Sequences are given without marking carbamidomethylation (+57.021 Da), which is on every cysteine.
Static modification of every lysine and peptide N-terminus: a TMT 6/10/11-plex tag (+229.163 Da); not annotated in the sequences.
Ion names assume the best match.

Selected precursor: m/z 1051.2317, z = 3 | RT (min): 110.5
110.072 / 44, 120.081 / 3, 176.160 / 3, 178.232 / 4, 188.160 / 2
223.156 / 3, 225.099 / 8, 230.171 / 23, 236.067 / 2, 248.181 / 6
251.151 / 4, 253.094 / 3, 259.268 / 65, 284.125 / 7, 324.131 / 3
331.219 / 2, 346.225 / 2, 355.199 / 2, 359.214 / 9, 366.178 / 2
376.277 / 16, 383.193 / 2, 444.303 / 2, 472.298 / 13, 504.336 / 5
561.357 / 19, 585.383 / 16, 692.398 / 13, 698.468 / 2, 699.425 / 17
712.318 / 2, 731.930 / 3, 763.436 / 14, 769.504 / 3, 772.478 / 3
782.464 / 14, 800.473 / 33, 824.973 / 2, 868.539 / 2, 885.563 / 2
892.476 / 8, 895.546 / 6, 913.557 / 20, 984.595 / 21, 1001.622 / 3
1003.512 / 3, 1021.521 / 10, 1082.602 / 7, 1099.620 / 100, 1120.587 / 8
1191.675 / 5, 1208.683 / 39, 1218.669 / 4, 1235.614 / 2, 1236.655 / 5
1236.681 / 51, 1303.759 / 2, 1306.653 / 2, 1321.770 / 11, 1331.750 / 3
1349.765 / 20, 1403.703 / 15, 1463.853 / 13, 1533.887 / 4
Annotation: y1 +K 376.277 | y2 +Q 504.336 | y3 +G 561.357 | y4 +M 692.398 | y5 +A 763.436 | y6 +E 892.476 | y7 +E 1021.521 | y8 +V 1120.587 | y9 +D 1235.614 | y10 +A 1306.653 | y11 +P 1403.703 | b1 +E 359.214 | b2 +L 472.298 | b3 +L 585.383 | b4 +N 699.425 | b5 +T 800.473 | b6 +L 913.557 | b7 +A 984.595 | b8 +D 1099.620 | b9 +H 1236.681 | b10 +L 1349.765 | b11²⁺ +L 731.930 | b12 +A 1533.887 | y7-H2O 1003.512 | b5-H2O 782.464 | b6-H2O 895.546 | b8-NH3 1082.602 | b9-H2O 1218.669 | b10-H2O 1331.750 | a1 331.219 | a2 444.303 | a5 772.478 | a6 885.563 | a9 1208.683 | a10 1321.770 | internal HL-CO 223.156 | internal DH-CO 225.099 | internal HL 251.151 | internal DH 253.094 | internal PAD 284.125 | internal ADH 324.131 | internal DHL 366.178 | internal PADV 383.193 | Imm-H 110.072 | intact tag 230.171
Peptide: ELLNTLADHLLANTPADVEEAMGQK [almost certain, 99%]
PTMs: only the fixed ones; Formula: C131[13C]8H229N33[15N]2O45S; Theoretical neutral mass: 3150.6637 Da; Mass error: +3.0 ppm; Share of listed intensity explained: 83%; Cleavages seen: 23 of 24; Residues whose order the peaks leave open: N13-T14

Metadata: Taxonomy: Bacillus subtilis PY79. Sample conditions: strain: PY79; material: mature spores; extract: high pH reversed-phase peptide fraction; fraction: 5. Protein digestion was performed with trypsin. Instrument: Orbitrap Fusion.